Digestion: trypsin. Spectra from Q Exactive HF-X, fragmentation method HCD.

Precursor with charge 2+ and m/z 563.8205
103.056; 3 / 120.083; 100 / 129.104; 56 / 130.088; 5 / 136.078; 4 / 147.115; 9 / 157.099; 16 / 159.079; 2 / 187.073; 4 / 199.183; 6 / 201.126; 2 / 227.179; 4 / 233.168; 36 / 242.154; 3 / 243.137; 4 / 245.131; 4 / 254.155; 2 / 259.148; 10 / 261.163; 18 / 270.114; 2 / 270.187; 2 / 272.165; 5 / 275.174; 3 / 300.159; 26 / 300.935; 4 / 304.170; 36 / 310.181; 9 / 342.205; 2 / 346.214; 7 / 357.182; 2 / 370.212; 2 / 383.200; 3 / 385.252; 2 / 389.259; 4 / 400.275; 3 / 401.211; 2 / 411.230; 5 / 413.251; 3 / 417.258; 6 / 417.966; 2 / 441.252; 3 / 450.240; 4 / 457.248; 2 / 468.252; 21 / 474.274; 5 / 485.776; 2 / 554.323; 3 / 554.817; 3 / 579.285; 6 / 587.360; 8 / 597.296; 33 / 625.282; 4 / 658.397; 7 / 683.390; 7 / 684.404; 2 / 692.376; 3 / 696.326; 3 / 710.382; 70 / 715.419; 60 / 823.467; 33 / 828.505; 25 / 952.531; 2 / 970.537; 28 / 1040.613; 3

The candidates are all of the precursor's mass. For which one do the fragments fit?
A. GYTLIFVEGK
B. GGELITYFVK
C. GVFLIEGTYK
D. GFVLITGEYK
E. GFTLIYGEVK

Chosen: C (GVFLIEGTYK).

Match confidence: 99%
Peak annotations: 120.083 -> Imm-F, 710.382 -> y(6), 129.104 -> a(2), 304.170 -> b(3), 233.168 -> internal FL-CO, 823.467 -> y(7), 597.296 -> y(5), 970.537 -> y(8), 300.159 -> internal IEG, 468.252 -> y(4), 261.163 -> internal FL, 157.099 -> b(2), 147.115 -> y(1), 310.181 -> y(2), 199.183 -> internal LI-CO, 579.285 -> y(5)-H2O, 417.258 -> b(4), 130.088 -> y(1)-NH3, 411.230 -> y(3), 227.179 -> internal LI, 187.073 -> internal EG, 136.078 -> Imm-Y, 389.259 -> a(4), 450.240 -> y(4)-H2O, 243.137 -> internal IE, 554.817 -> precursor-H2O++, 692.376 -> y(6)-H2O, 401.211 -> internal IEGT, 485.776 -> y(8)++, 159.079 -> internal GT, 952.531 -> y(8)-H2O